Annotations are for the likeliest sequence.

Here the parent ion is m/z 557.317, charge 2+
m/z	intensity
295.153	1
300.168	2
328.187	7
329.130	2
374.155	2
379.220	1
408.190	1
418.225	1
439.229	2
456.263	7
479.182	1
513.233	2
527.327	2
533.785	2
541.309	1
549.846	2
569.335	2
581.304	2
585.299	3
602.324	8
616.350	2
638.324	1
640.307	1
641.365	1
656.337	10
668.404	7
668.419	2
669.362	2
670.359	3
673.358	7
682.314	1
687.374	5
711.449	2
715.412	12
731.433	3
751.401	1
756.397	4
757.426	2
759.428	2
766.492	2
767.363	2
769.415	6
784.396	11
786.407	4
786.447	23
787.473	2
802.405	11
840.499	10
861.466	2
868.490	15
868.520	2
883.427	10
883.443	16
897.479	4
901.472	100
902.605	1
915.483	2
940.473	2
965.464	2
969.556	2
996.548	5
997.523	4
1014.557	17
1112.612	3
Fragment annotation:
mz,ion
901.472,y8
786.447,y7
1014.557,y9
868.490,b8
715.412,y6
840.499,a8
602.324,y5
328.187,b3
668.404,b6
769.415,y7-NH3
996.548,b9
997.523,y9-NH3
585.299,y5-NH3
Peptide matches:
1. VIDALRAEQV, 99%
PTMs: none
Molecular formula: C48H84N14O16
Backbone bonds with an ion: 8 of 9
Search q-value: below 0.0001
Neutral mass: 1112.619 Da

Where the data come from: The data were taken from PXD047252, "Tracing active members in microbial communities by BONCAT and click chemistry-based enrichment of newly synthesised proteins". Species in the dataset: Saccharomyces cerevisiae and Escherichia coli str. K-12 substr. W3110. Sample details: extract: newly synthesised protein eluate (amino acid-blocked streptavidin beads). Proteins were subjected to digestion with trypsin. Measurements were performed with Bruker Daltonics timsTOF series as the instrument.